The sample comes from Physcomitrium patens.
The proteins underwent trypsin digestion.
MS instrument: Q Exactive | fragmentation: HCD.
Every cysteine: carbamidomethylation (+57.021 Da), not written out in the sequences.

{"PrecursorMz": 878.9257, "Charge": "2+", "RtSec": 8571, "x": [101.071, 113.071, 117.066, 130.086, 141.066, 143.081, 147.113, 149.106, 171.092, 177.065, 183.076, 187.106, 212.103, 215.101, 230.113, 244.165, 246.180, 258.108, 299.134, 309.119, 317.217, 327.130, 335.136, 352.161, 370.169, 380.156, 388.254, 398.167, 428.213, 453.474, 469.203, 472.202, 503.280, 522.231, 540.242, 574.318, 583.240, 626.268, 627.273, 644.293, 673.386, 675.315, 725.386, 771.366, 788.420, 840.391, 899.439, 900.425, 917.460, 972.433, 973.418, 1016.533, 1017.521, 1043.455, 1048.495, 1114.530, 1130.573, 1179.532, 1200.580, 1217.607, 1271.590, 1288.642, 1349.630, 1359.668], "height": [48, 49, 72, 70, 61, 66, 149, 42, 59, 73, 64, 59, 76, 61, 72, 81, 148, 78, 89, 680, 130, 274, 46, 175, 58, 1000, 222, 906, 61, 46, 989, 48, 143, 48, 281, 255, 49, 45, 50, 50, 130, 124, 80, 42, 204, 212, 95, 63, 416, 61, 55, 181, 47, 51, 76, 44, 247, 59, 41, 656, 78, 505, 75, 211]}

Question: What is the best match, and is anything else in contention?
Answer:
1) [Gln->pyro-Glu]-QAGSAAASNVEDVADAAVK, 99%

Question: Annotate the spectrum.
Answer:
mz,ion
101.071,immonium Q
130.086,y1-NH3
143.081,internal AA
147.113,y1
183.076,b2
187.106,internal DV-CO
212.103,a3
215.101,internal DV
230.113,internal SAA
246.180,y2
258.108,internal ADA
299.134,a4
309.119,b4-H2O
317.217,y3
327.130,b4
370.169,a5
380.156,b5-H2O
388.254,y4
398.167,b5
469.203,b6
503.280,y5
522.231,b7-H2O
540.242,b7
574.318,y6
627.273,b8
673.386,y7
788.420,y8
840.391,b10
899.439,y9-H2O
900.425,y9-NH3
917.460,y9
1016.533,y10
1130.573,y11
1200.580,y12-NH3
1217.607,y12
1271.590,y13-NH3
1288.642,y13
1359.668,y14

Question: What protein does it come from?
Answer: Uncharacterized protein (LOC112272658, A0A2K1IX92), residues 140 to 158.

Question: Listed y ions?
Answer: y1, y2, y3, y4, y5, y6, y7, y8, y9, y10, y11, y12, y13 and y14.

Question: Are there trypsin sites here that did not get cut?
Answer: None were missed.

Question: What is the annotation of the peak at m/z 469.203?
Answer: m/z 469.203 corresponds to b6, i.e. the first 6 residues (QAGSAA), charge 1+.